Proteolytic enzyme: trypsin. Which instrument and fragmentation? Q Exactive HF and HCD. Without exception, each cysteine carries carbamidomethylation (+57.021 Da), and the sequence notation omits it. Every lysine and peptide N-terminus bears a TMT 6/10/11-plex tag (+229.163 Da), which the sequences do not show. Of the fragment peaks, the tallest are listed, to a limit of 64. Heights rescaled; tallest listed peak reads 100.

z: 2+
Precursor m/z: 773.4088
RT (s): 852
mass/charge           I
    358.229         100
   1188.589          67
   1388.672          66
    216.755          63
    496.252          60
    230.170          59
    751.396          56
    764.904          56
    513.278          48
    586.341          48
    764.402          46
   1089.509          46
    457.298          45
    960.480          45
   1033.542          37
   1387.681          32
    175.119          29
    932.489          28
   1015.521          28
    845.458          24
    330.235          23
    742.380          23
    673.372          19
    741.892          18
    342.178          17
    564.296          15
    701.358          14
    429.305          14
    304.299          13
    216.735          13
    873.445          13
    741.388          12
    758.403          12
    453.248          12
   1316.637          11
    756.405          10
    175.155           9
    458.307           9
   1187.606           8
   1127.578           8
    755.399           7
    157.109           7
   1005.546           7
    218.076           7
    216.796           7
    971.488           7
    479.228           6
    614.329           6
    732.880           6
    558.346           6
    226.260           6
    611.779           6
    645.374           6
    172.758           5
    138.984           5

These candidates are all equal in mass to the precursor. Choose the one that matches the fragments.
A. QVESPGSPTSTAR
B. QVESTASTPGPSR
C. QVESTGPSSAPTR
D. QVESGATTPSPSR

QVESTASTPGPSR (B).

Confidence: 0.99
Fragment annotation: 157.109 y(1)-H2O, 175.119 y(1), 230.170 tag ion, 330.235 a(1), 342.178 y(3)-NH3, 358.229 b(1), 429.305 a(2), 457.298 b(2), 496.252 y(5)-NH3, 513.278 y(5), 558.346 a(3), 586.341 b(3), 614.329 y(6), 645.374 a(4), 673.372 b(4), 701.358 y(7), 756.405 b(5)-H2O, 764.402 p-H2O^2, 764.904 p-H2O^2 isotope, 845.458 b(6), 873.445 y(9), 932.489 b(7), 960.480 y(10), 1005.546 a(8), 1015.521 b(8)-H2O, 1033.542 b(8), 1089.509 y(11), 1187.606 b(10), 1188.589 y(12)